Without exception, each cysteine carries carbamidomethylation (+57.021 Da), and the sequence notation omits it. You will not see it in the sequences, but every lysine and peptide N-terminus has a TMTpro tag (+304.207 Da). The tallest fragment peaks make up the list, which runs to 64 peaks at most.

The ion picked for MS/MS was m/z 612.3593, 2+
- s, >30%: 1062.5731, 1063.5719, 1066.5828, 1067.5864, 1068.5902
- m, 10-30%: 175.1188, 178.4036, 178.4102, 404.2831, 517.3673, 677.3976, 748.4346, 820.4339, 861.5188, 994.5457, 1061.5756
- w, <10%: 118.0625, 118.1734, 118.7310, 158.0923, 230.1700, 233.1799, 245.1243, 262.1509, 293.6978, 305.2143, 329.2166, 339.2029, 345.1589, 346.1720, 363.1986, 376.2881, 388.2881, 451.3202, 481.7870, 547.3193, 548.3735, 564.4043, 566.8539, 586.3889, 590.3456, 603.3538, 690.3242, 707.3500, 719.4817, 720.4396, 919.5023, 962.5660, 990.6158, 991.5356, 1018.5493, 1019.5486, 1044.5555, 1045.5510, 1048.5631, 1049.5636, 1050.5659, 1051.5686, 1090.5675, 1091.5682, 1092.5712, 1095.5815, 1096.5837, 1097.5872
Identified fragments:
175.1188 → y1 +R
262.1509 → y2 +S
363.1986 → y3 +T
547.3193 → y5 +AL
707.3500 → y6 +C
820.4339 → y7 +I
404.2831 → b1 +V
517.3673 → b2 +I
677.3976 → b3 +C
748.4346 → b4 +A
861.5188 → b5 +L
962.5660 → b6 +T
158.0923 → y1-NH3
245.1243 → y2-NH3
346.1720 → y3-NH3
690.3242 → y6-NH3
376.2881 → a1
720.4396 → a4
603.3538 → precursor-H2O 2+
345.1589 → int ICA
305.2143 → tag ion
First choice: VICALTSR, 99%
Chemical formula: C46[13C]7H95N13[15N]2O15S
Theoretical neutral mass: 1222.7028 Da
Mass error: +1.0 ppm
Bond coverage: 7 of 7
Protein match: Ral GTPase-activating protein subunit beta (RALGAPB, Q86X10)
Species: Homo sapiens

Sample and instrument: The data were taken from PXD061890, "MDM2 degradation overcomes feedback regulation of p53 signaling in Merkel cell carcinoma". Sampled organism(s): Homo sapiens. Digestion protease: trypsin. Fragmentation was carried out by HCD, with Orbitrap Fusion Lumos as the instrument.